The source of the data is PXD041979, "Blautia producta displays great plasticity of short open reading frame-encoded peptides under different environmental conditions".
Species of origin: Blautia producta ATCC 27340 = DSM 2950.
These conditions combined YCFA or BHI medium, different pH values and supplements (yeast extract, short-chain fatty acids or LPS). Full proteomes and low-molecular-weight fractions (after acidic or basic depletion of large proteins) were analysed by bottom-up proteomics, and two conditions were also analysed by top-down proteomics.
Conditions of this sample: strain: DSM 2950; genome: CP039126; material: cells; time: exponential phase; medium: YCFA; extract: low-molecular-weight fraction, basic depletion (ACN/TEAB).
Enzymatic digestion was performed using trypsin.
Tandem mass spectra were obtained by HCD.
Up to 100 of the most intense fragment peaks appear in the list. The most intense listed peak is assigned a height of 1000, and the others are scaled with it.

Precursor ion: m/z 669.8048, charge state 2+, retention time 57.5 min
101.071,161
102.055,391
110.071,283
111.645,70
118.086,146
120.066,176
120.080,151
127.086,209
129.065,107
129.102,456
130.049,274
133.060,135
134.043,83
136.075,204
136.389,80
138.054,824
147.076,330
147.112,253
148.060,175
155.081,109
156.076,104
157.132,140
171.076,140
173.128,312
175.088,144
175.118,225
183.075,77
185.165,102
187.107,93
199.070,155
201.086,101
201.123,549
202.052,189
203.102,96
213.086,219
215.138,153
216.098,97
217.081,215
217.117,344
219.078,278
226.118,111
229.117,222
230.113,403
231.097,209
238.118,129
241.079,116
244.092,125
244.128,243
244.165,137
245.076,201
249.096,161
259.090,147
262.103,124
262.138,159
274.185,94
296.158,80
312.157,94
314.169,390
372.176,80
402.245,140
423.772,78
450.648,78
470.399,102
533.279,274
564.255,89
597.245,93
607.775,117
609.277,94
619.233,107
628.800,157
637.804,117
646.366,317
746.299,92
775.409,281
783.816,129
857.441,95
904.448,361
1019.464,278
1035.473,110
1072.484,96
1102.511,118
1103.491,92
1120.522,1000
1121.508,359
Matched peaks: 101.071 [Q immonium], 102.055 [E immonium], 155.081 [b2-CH4SO], 175.118 [y1], 219.078 [b2], 274.185 [y2], 372.176 [int. EEL], 402.245 [y3], 533.279 [y4], 637.804 [precursor-CH4SO++], 646.366 [y5], 775.409 [y6], 904.448 [y7], 1019.464 [y8], 1102.511 [y9-H2O], 1103.491 [y9-NH3], 1120.522 [y9]
Possible peptides:
1. AM[Oxidation]TDEELMQVR (0.99)
Modifications: oxidation on M2; Elemental formula: C53H91N15O21S2; Monoisotopic mass: 1337.5955 Da; Precursor error: -0.4 ppm; Matched intensity: 26%; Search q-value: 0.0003; Observed mass: 1337.595 Da; Residues the ladder does not order: A1-M2